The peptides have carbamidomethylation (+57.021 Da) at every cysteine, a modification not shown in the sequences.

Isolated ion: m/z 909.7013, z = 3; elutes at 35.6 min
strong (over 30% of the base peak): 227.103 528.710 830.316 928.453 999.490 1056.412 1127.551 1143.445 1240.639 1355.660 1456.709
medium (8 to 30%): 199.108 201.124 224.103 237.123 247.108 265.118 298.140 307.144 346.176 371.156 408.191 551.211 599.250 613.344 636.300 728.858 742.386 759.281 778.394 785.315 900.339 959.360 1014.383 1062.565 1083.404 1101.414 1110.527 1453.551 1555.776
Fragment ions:
307.144: y2 +CK
599.250: y4 +YE
759.281: y5 +C
830.316: y6 +A
959.360: y7 +E
1056.412: y8 +P
528.710: y8²⁺
1143.445: y9 +S
371.156: b4
636.300: b7 +PPA
224.103: b3-H2O
1453.551: b15-H2O
298.140: internal PEA
Match: GSPEPPASGEMDDNSLSPEACYECK
Match probability: 90%
Formula: C110H167N29O46S3; Error: +1.4 ppm; Matched intensity: 38%; Backbone bonds with an ion: 9 of 24; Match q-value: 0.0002; Neutral mass: 2726.082 Da

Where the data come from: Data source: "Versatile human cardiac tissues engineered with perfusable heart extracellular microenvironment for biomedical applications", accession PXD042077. Derived from Sus scrofa domesticus. Conditions of this sample: material: decellularized heart extracellular matrix hydrogel. The peptides come from proteins digested with trypsin. Fragmentation: HCD; instrument: Q Exactive HF.